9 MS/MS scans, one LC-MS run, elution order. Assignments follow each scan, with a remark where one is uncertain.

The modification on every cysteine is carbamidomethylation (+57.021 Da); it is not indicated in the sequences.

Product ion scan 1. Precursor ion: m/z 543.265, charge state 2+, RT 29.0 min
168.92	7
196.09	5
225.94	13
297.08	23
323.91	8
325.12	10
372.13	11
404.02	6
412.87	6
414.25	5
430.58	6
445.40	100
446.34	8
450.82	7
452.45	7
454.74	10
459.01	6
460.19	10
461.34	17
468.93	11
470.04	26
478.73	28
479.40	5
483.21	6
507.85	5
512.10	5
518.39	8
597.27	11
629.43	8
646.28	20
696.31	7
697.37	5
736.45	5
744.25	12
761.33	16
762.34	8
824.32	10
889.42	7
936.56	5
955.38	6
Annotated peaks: -
Top candidate: unidentified

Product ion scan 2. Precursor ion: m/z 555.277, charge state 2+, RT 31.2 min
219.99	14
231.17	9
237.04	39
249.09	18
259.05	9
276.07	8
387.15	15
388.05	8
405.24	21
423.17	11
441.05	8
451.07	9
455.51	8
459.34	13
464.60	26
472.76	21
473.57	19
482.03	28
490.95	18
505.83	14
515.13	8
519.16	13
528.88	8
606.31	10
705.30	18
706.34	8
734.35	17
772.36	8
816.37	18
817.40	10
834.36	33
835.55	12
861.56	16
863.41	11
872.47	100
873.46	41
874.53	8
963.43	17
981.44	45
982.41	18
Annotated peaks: -
Top candidate: no peptide assigned

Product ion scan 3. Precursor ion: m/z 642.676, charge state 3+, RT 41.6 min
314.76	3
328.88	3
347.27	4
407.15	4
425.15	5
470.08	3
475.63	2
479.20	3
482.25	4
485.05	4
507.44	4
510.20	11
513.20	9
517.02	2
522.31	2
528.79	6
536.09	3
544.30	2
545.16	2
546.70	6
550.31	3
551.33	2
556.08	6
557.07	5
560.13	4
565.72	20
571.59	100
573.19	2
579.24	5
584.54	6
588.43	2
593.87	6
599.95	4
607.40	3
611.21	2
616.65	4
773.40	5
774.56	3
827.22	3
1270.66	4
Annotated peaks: y(6)+ 773.40; y(11)+ 1270.66; y(14)+++ 571.59; b(5)++ 328.88; b(4)-NH3+ 510.20; b(9)++ or b(13)+++ 513.20; y(14)-H2O+++ or y(14)-NH3+++ 565.72; y(6)+ isotope 774.56
Top candidate: VDRREPNTGKNLREIE
Assignment confidence: 85%
Runners-up: anything else - 15%

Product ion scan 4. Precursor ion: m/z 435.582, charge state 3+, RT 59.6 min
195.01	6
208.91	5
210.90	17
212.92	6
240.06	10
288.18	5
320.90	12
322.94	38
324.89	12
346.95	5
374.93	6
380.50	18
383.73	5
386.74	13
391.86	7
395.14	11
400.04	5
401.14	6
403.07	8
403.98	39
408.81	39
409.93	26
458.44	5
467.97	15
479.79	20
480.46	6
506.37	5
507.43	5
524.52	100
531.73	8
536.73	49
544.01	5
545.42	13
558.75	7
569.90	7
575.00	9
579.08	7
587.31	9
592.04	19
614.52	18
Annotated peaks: -
Top candidate: not identified

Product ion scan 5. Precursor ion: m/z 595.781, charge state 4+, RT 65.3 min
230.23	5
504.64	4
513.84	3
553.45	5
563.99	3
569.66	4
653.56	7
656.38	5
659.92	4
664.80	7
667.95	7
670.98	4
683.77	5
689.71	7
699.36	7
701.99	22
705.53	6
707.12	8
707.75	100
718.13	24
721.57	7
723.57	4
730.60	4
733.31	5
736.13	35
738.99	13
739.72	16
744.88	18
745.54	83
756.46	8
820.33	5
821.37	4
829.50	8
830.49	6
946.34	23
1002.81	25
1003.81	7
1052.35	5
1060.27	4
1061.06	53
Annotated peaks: y(11)++ 699.36; y(13)++ 829.50; y(17)+++ 718.13; b(2)+ 230.23; b(7)+ 820.33; b(17)+++ 707.75; b(7)+ isotope 821.37
Top candidate: TQSYNEPYMQRHRIEDAIE
Assignment confidence: 85%
Runners-up: anything else - 15%

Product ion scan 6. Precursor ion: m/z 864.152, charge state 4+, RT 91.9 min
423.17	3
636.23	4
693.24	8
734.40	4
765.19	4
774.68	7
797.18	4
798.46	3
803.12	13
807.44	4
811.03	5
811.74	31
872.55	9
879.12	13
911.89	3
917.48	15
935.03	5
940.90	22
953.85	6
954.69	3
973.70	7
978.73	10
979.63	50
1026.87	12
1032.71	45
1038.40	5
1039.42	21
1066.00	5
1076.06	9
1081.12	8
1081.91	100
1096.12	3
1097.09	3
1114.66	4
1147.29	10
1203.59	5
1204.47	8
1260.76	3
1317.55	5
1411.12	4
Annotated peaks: y(6)+ 734.40; y(15)+++ 636.23; y(17)++ 1038.40; y(18)++ 1096.12; y(20)++ 1203.59; y(24)+++ 940.90; b(8)-H2O+ 917.48; y(20)+++ or b(7)-H2O+ 803.12
Top candidate: IVFCDADNLNTDGIYPGRYTYRDDITKEE
Assignment confidence: 90%
Runners-up: none found

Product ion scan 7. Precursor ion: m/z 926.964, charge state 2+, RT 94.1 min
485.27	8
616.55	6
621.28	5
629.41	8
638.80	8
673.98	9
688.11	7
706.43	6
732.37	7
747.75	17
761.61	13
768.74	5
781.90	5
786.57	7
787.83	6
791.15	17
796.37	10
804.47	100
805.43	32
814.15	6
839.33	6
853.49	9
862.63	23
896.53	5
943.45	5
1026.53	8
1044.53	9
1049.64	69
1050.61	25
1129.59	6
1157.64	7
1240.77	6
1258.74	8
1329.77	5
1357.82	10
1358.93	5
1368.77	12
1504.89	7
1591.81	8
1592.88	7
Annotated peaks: y(9)+ 1049.64; y(12)+ 1368.77; y(15)++ 862.63; b(4)+ 485.27; b(7)+ 804.47; b(12)++ 688.11; b(13)++ 761.61; b(7)-H2O+ 786.57; b(8)-NH3+ 943.45; b(9)-NH3+ 1044.53; b(10)-NH3+ 1157.64; b(11)-NH3+ 1258.74; b(12)-NH3+ 1357.82; b(13)-NH3+ 1504.89; b(14)-NH3+ 1591.81; b(15)++ or y(15)-H2O++ 853.49; b(7)+ isotope 805.43; y(9)+ isotope 1050.61; b(12)-NH3+ isotope 1358.93; b(14)-NH3+ isotope 1592.88
Top candidate: [+42.0106]-SQARGFDRTITVFSPE
Assignment confidence: 90%
Runners-up: none found

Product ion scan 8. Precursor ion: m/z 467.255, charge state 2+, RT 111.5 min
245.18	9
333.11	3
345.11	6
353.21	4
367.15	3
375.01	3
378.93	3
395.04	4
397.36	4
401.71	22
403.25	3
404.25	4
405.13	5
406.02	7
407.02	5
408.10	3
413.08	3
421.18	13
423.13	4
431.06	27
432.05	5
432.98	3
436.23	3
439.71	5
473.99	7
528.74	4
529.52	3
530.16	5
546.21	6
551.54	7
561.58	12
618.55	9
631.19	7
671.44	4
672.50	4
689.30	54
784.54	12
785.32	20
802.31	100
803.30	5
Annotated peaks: y(2)+ 245.18; y(4)+ 431.06; b(5)+ 618.55; b(6)+ 689.30; b(7)+ 802.31; b(6)-H2O+ 671.44; b(7)-H2O+ 784.54; b(7)-NH3+ 785.32; y(4)+ isotope 432.05; b(7)+ isotope 803.30
Top candidate: QFLNDALL
Assignment confidence: 90%
Runners-up: none found

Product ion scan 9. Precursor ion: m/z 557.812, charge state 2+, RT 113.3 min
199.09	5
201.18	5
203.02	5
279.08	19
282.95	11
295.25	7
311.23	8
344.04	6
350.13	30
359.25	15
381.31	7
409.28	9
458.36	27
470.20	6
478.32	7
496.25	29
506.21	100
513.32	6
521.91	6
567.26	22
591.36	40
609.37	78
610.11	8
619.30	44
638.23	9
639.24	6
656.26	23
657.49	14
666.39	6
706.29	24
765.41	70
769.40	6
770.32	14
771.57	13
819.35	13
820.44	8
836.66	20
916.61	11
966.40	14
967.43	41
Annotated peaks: -
Top candidate: no peptide assigned

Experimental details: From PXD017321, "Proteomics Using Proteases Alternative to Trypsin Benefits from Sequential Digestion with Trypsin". The sample derives from Schizosaccharomyces pombe OY26. Recorded for this sample: strain: oy26; material: whole cell lysate; extract: in-gel digest with GluC. Protease: Glu-C. Recorded with CID fragmentation (instrument: LTQ Orbitrap Elite). The fragment scans are low resolution (about ±0.5 m/z).